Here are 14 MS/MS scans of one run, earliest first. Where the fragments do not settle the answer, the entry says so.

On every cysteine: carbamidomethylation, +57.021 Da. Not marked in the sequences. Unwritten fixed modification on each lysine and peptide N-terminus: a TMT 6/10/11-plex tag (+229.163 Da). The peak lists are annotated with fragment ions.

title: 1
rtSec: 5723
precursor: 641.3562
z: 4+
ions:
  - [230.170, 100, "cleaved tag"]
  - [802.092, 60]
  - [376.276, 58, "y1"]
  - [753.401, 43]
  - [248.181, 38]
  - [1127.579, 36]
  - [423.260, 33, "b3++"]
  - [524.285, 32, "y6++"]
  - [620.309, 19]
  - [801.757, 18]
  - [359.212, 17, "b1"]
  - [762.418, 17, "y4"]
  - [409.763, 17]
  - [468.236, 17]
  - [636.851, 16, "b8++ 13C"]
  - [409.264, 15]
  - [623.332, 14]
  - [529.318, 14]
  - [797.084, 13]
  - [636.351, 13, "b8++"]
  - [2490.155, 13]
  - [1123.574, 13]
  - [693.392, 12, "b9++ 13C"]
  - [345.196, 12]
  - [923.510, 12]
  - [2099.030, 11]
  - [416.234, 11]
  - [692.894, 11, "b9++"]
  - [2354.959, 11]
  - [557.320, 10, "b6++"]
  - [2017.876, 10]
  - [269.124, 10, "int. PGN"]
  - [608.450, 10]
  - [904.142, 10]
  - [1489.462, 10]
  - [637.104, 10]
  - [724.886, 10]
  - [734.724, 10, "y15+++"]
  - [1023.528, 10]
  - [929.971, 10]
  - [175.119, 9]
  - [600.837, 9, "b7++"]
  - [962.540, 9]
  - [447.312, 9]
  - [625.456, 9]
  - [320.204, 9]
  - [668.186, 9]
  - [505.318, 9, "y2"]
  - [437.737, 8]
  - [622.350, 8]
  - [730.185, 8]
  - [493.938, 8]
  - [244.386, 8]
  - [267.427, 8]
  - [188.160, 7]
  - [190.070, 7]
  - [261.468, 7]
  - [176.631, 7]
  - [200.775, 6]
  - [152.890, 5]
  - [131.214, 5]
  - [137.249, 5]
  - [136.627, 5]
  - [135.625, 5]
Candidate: EKEPGNSALEEREQEK picked at isotope +2
Reliability: 90%
Calculated mass: 2559.3749 Da
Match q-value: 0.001
Precursor neutral mass: 2561.396 Da (M+2 peak)

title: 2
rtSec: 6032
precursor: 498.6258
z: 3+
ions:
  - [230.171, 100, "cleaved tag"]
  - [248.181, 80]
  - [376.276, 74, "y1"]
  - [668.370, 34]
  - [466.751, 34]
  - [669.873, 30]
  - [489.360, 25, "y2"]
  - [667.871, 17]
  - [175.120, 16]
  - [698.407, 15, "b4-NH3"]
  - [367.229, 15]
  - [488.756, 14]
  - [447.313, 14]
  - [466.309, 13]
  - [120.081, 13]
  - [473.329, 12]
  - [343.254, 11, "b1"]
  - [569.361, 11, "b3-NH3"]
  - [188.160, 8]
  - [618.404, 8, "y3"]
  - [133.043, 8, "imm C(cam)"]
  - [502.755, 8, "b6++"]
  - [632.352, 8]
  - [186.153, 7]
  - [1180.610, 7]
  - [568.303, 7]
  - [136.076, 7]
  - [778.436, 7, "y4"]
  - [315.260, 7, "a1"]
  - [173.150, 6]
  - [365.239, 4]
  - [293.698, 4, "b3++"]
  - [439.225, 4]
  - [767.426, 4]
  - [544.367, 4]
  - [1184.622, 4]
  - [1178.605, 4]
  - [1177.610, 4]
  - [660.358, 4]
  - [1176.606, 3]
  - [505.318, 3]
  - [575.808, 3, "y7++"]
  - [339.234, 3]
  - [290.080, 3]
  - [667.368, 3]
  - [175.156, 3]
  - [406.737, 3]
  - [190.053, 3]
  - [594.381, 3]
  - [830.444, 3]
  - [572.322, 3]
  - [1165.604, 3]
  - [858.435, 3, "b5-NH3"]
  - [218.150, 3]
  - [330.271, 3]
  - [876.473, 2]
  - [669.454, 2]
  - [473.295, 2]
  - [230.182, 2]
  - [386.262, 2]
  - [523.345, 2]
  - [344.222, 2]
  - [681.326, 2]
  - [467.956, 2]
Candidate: LSRECEIK picked at isotope +1
Reliability: 99%
Calculated mass: 1491.8485 Da
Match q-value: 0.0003
Precursor neutral mass: 1492.856 Da (M+1 peak)

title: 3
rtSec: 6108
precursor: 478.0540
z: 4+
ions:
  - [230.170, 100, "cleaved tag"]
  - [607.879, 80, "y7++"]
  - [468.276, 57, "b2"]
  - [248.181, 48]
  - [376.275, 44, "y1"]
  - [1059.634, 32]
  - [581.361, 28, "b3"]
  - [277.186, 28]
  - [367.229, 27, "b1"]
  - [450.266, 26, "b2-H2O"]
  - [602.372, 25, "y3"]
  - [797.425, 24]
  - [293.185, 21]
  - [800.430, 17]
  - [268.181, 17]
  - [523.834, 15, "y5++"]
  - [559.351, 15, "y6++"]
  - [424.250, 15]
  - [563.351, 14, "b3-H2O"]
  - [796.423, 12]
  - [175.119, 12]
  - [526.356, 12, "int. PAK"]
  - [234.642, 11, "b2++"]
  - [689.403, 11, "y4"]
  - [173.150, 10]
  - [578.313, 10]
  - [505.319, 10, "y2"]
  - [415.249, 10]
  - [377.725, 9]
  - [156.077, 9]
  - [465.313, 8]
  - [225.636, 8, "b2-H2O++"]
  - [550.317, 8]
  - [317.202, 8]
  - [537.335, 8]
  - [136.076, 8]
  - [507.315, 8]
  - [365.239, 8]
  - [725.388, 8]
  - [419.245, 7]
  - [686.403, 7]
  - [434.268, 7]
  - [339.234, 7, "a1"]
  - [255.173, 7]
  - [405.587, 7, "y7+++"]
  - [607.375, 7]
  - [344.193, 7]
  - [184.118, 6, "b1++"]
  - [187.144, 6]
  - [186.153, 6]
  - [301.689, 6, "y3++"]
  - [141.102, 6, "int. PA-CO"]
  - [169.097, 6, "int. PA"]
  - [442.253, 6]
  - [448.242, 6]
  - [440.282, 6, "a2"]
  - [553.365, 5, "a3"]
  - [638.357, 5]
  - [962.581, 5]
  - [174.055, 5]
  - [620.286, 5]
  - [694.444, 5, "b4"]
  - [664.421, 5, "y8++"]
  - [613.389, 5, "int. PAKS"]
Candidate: HTIIPAKSPEK picked at isotope +1
Reliability: 99%
Calculated mass: 1907.1813 Da
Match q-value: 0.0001
Precursor neutral mass: 1908.187 Da (M+1 peak)

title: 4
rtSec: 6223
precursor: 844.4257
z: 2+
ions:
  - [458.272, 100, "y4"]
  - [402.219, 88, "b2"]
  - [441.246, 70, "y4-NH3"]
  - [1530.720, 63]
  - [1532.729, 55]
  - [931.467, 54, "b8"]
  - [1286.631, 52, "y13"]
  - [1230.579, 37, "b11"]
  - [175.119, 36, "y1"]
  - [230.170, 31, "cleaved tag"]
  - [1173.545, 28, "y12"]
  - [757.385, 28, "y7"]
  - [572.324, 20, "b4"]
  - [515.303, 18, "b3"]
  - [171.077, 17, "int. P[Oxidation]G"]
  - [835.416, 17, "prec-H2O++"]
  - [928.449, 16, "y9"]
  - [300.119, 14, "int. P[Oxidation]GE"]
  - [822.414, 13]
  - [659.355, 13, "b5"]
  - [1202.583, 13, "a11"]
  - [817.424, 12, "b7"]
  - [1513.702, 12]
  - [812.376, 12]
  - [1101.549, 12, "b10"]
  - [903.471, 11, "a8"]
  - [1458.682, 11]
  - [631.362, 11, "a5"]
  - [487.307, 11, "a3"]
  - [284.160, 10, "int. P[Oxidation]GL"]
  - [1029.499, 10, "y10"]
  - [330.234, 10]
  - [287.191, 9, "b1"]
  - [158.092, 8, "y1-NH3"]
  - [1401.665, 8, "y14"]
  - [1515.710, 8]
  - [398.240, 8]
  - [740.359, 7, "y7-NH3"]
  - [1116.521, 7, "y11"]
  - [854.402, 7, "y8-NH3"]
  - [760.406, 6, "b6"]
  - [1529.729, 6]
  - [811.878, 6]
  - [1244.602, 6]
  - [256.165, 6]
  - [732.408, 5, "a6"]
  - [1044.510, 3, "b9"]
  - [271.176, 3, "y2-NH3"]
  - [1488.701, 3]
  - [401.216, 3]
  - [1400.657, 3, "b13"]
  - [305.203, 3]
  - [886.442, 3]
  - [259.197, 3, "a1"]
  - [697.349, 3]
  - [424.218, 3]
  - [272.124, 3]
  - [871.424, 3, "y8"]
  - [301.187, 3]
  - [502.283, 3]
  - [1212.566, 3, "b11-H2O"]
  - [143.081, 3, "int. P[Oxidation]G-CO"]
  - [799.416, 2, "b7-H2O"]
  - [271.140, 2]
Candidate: GDLGSTGNP[Oxidation]GEP[Oxidation]GLR
Reliability: 75%
Competing matches: other (prob. 25%)
Precursor neutral mass: 1686.837 Da

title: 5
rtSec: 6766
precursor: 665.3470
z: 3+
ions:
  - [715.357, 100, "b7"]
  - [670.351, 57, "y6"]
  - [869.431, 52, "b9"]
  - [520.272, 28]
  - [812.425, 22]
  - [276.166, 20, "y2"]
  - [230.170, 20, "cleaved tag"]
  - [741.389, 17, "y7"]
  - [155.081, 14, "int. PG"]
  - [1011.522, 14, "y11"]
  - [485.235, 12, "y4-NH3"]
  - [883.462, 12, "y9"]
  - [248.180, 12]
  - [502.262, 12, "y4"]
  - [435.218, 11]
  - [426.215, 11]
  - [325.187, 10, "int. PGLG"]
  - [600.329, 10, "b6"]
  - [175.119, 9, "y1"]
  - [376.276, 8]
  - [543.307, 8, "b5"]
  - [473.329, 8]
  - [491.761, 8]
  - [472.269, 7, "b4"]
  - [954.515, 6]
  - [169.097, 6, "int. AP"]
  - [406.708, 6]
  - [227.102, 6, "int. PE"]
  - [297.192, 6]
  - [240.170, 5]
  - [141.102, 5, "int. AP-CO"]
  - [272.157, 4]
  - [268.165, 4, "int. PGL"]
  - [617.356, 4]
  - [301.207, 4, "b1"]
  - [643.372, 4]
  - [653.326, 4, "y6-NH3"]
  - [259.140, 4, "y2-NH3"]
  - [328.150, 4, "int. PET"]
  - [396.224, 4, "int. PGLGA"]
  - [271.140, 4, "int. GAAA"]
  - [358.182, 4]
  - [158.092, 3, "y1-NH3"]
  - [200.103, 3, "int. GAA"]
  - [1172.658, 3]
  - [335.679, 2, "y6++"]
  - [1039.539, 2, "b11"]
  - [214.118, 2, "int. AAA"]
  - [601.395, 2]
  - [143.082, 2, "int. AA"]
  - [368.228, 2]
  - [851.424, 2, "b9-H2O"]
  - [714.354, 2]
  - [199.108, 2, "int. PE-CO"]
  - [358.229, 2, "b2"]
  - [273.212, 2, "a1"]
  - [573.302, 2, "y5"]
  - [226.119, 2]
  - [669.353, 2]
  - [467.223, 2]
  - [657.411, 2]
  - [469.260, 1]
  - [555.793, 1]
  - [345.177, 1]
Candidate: AGGGAGDPGLGAAAAPAPETR picked at isotope +1
Reliability: 90%
Calculated mass: 1992.0228 Da
Precursor neutral mass: 1993.019 Da (M+1 peak)

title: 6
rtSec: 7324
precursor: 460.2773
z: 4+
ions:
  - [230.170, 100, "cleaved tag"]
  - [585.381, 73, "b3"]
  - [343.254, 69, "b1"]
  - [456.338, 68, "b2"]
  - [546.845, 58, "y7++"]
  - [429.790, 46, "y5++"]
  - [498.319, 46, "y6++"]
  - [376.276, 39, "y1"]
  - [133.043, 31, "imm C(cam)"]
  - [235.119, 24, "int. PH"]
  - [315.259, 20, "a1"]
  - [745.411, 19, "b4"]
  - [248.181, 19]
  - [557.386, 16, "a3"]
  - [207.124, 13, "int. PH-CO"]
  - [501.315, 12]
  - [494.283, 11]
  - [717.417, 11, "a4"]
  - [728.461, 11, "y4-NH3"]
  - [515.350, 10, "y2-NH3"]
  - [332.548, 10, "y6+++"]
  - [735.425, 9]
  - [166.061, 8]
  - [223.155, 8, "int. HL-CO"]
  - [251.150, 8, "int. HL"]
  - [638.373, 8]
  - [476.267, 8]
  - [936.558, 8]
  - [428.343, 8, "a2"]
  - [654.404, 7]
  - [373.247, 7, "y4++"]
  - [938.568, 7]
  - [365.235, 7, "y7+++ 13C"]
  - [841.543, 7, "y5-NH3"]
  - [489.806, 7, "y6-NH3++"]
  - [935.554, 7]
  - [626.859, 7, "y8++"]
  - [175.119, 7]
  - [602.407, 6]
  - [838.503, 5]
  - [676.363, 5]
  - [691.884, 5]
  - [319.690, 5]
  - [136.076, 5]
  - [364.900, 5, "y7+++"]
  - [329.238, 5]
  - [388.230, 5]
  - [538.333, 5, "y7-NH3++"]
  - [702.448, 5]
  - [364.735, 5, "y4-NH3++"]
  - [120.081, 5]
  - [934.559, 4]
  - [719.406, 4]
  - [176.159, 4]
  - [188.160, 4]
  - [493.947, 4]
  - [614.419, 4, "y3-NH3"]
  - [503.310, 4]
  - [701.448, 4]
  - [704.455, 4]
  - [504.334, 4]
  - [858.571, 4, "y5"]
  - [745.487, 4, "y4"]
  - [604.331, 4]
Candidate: LLECPHLNVRK picked at isotope +1
Reliability: 99%
Calculated mass: 1836.0810 Da
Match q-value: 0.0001
Precursor neutral mass: 1837.080 Da (M+1 peak)

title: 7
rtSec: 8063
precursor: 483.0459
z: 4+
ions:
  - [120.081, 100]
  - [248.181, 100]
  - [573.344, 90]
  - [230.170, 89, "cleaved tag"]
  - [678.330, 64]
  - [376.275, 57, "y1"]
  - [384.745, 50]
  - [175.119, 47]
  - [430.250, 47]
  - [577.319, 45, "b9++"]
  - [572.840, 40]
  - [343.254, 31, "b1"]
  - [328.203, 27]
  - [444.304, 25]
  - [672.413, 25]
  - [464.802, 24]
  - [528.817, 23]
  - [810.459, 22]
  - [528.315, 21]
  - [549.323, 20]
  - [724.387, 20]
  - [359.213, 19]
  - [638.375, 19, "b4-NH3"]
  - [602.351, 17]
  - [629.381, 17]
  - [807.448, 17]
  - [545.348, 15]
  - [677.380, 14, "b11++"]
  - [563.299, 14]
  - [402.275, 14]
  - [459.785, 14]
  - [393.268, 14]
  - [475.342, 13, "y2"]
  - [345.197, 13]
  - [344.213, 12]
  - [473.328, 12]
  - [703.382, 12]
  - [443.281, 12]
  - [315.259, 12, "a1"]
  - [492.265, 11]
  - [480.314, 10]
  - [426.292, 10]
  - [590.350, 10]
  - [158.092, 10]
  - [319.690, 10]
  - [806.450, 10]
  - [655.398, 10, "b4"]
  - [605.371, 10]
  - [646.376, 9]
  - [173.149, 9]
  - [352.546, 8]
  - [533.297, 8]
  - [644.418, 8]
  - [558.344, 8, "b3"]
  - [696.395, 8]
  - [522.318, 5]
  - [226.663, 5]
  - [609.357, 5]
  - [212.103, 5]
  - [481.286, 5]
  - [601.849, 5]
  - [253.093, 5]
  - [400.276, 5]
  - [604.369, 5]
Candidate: LNTPMGPGRTVVVK picked at isotope +2
Reliability: 80%
Competing matches: LTNPMGPGRTVVVK picked at isotope +2 (prob. 5%); other (prob. 15%)
Precursor neutral mass: 1928.154 Da (M+2 peak)

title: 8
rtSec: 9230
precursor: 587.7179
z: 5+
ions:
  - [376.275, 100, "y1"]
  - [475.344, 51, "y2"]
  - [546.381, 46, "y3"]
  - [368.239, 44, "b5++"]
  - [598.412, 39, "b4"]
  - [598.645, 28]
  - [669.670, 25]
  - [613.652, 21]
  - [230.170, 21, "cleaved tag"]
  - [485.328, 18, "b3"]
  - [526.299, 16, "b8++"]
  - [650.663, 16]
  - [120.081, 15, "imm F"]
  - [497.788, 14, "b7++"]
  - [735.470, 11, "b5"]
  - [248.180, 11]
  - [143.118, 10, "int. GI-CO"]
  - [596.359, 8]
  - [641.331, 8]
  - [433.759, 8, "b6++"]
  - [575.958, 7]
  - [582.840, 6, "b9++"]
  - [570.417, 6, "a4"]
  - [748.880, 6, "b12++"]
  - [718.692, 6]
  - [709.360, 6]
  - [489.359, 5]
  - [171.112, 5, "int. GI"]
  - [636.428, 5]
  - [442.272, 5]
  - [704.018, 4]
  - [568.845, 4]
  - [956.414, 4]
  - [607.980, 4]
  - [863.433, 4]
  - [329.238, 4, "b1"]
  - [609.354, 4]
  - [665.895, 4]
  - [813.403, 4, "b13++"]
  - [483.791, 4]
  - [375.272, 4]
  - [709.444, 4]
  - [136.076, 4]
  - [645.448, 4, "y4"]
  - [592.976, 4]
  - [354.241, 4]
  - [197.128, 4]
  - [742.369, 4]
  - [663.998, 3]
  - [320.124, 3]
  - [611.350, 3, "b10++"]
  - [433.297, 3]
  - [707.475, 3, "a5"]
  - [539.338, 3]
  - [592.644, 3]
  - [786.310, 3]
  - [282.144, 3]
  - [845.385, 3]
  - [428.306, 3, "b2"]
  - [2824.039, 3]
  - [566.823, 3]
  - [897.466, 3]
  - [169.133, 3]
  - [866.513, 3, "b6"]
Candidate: VVGIHMQGLGCDEM[Oxidation]LQGFAVAVK picked at isotope +1
Reliability: 98%
Calculated mass: 2932.5379 Da
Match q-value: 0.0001
Precursor neutral mass: 2933.553 Da (M+1 peak)

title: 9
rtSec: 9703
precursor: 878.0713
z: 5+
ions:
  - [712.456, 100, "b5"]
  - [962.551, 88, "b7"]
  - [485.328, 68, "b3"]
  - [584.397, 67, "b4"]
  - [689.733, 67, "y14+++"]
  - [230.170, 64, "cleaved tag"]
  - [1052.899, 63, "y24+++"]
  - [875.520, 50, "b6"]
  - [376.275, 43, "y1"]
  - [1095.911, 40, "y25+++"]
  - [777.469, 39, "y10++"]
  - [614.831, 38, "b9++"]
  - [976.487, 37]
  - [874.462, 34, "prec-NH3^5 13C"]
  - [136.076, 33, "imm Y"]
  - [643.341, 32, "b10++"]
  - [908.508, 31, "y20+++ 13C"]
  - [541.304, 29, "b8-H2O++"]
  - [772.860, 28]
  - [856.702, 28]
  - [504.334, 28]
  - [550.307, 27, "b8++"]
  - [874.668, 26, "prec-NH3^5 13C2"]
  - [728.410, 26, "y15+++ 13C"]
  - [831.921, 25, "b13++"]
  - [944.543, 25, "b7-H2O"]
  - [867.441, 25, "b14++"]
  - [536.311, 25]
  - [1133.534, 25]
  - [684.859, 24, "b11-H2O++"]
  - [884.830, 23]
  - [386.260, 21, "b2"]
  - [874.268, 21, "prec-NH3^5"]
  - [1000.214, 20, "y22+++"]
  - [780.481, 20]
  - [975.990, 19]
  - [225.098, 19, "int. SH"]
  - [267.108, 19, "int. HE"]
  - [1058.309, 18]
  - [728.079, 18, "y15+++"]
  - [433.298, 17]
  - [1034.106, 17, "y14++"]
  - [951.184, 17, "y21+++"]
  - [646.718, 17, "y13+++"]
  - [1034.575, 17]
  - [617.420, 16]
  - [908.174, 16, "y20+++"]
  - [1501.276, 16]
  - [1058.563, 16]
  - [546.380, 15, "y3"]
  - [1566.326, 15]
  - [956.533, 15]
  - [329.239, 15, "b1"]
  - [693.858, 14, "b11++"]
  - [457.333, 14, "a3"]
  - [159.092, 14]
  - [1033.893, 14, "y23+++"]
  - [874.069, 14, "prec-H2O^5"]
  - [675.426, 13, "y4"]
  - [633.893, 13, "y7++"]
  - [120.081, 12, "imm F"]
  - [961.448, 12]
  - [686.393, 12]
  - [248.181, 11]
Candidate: VGVVQYSHEGTFEAIQLDDERIDSLSSFKEAVK picked at isotope +2
Reliability: 95%
Calculated mass: 4383.3207 Da
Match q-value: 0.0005
Precursor neutral mass: 4385.320 Da (M+2 peak)

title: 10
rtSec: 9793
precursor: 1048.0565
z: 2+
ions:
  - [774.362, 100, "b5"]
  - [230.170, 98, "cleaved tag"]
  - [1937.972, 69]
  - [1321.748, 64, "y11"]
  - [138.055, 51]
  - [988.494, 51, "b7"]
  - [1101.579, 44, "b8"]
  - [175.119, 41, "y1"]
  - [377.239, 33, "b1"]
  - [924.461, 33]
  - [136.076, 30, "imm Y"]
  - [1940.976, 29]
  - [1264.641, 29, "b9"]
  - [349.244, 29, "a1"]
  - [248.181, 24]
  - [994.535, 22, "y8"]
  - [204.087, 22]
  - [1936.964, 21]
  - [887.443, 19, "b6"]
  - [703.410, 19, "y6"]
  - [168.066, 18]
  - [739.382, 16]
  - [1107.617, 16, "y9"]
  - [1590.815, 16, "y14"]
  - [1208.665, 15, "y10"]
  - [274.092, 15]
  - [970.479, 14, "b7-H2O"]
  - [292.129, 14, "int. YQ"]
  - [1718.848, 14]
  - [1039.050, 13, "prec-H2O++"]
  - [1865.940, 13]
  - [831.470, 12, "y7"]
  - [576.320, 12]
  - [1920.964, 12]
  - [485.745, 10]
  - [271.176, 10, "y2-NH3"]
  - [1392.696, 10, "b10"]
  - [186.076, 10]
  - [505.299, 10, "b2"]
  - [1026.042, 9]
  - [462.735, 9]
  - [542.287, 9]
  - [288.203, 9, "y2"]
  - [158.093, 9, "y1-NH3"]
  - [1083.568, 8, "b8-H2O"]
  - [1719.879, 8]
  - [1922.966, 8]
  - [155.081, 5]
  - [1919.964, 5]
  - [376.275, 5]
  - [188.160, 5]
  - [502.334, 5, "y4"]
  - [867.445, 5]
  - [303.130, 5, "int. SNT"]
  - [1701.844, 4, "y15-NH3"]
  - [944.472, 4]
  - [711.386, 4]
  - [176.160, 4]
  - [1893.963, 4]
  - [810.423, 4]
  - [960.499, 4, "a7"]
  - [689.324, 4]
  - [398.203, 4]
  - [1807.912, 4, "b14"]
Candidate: FQDGD[Dehydrated]LTLYQSNTILR
Reliability: 45%
Competing matches: FQD[Dehydrated]GDLTLYQSNTILR (prob. 45%)
Precursor neutral mass: 2094.098 Da

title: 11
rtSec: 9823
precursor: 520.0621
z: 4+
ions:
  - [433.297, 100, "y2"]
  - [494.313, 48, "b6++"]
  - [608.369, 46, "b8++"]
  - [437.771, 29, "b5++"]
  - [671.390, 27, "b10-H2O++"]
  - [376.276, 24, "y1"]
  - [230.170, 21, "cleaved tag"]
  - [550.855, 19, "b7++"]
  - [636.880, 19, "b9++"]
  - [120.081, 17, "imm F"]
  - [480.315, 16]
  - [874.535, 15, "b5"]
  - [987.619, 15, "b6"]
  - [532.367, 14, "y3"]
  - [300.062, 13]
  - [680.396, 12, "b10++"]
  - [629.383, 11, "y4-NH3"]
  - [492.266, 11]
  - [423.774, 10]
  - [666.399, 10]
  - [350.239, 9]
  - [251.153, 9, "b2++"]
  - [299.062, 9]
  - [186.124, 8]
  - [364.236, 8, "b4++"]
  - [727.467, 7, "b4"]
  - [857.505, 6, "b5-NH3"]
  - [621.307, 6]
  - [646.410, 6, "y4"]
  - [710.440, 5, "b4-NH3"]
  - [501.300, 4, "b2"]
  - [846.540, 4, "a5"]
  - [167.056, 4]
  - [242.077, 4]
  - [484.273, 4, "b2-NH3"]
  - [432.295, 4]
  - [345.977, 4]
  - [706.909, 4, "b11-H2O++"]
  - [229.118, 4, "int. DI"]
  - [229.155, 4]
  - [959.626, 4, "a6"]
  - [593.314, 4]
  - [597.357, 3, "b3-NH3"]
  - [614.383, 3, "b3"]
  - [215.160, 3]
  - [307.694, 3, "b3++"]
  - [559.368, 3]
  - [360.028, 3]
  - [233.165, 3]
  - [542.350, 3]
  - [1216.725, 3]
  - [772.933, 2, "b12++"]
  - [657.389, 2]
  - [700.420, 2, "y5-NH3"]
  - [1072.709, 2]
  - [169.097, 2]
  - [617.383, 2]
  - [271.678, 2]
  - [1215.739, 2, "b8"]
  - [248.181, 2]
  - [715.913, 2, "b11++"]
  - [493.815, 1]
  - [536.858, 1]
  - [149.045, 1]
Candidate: RDIIFLLDGSANVGK picked at isotope +1
Reliability: 99%
Calculated mass: 2075.2145 Da
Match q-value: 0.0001
Precursor neutral mass: 2076.219 Da (M+1 peak)

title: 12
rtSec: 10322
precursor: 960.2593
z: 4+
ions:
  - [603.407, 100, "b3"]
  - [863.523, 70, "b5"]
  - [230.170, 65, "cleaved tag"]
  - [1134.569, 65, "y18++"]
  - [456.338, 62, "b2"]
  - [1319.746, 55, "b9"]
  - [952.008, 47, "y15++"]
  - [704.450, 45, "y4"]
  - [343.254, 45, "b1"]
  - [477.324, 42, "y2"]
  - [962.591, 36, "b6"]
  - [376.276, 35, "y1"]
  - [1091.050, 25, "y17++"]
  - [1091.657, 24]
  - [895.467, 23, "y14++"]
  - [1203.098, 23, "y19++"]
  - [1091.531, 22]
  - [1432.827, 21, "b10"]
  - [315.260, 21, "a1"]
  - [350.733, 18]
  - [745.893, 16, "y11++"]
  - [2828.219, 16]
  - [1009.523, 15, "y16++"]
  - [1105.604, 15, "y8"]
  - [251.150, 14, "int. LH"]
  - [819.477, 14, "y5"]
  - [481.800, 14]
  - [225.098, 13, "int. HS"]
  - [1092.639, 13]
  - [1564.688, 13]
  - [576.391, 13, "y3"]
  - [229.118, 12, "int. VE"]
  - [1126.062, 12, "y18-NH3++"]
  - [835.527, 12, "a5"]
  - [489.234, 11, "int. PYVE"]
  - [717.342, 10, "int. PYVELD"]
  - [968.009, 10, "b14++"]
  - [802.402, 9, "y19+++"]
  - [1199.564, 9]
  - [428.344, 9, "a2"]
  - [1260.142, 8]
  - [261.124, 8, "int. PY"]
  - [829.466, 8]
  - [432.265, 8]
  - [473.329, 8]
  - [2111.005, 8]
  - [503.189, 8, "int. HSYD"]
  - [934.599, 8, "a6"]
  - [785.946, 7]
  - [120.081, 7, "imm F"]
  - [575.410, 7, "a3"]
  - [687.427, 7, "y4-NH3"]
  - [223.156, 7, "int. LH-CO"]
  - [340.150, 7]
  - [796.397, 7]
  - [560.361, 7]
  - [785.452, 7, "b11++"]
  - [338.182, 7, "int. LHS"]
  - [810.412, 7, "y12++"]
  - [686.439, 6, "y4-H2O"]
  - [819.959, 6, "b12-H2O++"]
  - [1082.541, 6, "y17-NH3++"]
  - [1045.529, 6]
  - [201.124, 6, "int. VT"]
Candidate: LIFPYVELDLHSYDLGIENRDATNDQVTK picked at isotope +1
Reliability: 99%
Calculated mass: 3836.0038 Da
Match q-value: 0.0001
Precursor neutral mass: 3837.008 Da (M+1 peak)

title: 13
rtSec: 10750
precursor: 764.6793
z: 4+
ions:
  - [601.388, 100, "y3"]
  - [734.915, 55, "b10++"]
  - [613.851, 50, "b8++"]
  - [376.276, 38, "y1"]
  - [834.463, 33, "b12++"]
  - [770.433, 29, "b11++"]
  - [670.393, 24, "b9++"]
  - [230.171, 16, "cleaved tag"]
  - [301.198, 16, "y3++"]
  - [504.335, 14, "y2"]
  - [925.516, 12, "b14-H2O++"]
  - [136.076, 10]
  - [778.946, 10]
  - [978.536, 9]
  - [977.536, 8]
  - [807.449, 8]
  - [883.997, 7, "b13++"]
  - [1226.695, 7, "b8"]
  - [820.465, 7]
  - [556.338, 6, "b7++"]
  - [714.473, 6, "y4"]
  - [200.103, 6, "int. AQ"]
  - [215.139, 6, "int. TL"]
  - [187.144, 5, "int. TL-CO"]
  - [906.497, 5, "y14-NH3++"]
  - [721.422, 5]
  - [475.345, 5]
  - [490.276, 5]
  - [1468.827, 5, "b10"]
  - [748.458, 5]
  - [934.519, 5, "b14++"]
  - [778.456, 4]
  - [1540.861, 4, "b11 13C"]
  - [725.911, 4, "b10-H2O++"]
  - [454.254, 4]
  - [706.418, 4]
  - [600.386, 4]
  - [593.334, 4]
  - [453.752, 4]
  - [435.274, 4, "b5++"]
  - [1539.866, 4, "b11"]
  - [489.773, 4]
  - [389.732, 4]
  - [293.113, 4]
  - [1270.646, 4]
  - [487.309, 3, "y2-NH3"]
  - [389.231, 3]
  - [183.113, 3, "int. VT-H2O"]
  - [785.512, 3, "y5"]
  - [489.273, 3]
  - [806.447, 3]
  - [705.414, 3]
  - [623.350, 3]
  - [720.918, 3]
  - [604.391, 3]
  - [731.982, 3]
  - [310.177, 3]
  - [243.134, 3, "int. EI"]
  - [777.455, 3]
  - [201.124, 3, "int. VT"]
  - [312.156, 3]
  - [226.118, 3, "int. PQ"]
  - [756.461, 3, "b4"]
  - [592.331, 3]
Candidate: RIQEIIEDLEAQVTLECAIPQK picked at isotope +1
Reliability: 99%
Calculated mass: 3053.6837 Da
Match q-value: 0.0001
Precursor neutral mass: 3054.688 Da (M+1 peak)

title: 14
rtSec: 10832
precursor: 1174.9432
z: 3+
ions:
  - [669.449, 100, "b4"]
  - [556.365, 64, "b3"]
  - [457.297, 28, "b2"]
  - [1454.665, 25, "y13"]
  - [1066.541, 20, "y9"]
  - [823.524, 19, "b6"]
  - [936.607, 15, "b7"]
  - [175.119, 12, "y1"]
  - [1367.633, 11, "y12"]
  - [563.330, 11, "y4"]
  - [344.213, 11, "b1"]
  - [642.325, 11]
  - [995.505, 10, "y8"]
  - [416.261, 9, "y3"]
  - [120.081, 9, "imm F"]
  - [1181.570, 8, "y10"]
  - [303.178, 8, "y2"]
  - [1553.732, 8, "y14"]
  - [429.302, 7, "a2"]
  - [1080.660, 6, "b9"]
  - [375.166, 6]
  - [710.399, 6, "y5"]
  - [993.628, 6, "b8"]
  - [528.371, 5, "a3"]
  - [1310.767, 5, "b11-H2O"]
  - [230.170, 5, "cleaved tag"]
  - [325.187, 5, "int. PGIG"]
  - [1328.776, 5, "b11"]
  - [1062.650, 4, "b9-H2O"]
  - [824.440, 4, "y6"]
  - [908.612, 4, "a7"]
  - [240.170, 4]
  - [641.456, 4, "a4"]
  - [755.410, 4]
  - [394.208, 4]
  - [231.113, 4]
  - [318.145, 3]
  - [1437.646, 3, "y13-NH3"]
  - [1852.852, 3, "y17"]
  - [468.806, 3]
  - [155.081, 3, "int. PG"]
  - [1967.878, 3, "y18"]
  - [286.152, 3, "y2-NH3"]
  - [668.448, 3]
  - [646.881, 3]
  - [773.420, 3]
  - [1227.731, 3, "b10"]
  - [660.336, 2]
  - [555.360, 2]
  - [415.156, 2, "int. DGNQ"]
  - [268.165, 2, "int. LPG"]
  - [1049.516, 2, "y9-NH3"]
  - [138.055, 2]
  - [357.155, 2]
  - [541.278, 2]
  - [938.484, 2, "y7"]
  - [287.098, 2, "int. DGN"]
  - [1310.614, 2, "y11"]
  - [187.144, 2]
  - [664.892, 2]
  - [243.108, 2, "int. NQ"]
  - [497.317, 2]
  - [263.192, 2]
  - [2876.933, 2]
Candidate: NLVLPGIGSFTIIDGNQVSGEDAGNNFFLQR picked at isotope +1
Reliability: 98%
Calculated mass: 3520.8153 Da
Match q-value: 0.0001
Precursor neutral mass: 3521.808 Da (M+1 peak)

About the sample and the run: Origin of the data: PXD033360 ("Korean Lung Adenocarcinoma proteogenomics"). The sample comes from Homo sapiens. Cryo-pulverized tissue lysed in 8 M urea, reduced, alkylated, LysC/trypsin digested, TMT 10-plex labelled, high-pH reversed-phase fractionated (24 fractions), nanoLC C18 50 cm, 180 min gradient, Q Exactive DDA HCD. Proteins were subjected to digestion with trypsin. Fragmentation by HCD; spectra measured on Q Exactive.